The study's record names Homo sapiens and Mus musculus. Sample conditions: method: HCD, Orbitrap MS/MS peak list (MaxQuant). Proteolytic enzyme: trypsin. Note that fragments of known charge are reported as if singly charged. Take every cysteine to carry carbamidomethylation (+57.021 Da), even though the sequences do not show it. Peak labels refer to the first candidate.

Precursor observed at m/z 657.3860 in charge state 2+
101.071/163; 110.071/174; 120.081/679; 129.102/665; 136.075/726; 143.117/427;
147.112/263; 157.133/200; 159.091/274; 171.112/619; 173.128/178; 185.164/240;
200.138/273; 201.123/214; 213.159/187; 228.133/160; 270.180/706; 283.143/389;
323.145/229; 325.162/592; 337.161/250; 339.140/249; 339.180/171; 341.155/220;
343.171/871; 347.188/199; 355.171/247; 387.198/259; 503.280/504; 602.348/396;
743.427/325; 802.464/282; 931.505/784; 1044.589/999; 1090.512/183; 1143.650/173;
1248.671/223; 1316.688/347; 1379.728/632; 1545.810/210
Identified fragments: y1-H2O (129.102), a2 (143.117), y1 (147.112), b2 (171.112), y2-H2O (200.138), y2-NH3 (201.123), b3 (270.180), y3 (347.188), y5 (503.280), y6 (602.348), y7 (802.464), y8 (931.505), y9 (1044.589), y10 (1143.650)
Best hit: GIVLEK[+72.0211]VGVEAK [medium]
Precursor neutral mass: 1312.757 Da